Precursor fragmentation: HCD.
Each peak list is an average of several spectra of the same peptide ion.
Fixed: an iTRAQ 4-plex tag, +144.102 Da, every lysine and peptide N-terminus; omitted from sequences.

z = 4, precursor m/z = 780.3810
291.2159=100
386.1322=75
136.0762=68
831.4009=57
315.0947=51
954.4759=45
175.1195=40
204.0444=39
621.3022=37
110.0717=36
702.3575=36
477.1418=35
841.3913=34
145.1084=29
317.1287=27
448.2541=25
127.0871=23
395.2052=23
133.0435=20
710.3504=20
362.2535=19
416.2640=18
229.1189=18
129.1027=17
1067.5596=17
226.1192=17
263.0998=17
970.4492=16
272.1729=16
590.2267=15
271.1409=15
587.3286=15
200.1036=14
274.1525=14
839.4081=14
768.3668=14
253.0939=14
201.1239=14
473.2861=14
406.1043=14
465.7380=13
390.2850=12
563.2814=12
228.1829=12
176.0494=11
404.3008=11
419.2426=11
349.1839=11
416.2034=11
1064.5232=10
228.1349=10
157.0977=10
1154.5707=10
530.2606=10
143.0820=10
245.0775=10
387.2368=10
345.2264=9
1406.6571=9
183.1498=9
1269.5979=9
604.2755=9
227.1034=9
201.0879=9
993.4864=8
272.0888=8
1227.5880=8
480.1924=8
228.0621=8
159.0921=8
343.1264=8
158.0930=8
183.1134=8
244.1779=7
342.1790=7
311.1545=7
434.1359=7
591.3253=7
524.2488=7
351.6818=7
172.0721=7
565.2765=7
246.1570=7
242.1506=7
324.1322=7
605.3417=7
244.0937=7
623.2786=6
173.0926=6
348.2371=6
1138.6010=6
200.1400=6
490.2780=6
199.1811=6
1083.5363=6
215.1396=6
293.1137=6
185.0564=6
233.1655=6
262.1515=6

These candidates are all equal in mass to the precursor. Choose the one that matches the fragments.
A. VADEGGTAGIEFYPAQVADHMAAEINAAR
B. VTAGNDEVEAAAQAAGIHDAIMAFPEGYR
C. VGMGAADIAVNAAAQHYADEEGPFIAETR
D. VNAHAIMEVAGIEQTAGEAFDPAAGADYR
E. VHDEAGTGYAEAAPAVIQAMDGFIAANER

Final answer: B, VTAGNDEVEAAAQAAGIHDAIMAFPEGYR.

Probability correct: 0.99
Peaks accounted for: 175.1195 is y1, 395.2052 is y3, 524.2488 is y4, 621.3022 is y5, 311.1545 is y5(2+), 768.3668 is y6, 839.4081 is y7, 970.4492 is y8, 1083.5363 is y9, 1154.5707 is y10, 1269.5979 is y11, 1406.6571 is y12, 244.1779 is b1, 345.2264 is b2, 416.2640 is b3, 473.2861 is b4, 587.3286 is b5, 702.3575 is b6, 831.4009 is b7, 158.0930 is y1-NH3, 604.2755 is y5-NH3, 200.1036 is internal AAG, 242.1506 is internal AGI, 271.1409 is internal AAQ, 324.1322 is internal HDA, 342.1790 is internal AAAQ, 110.0717 is immonium H, 136.0762 is immonium Y, 145.1084 is tag ion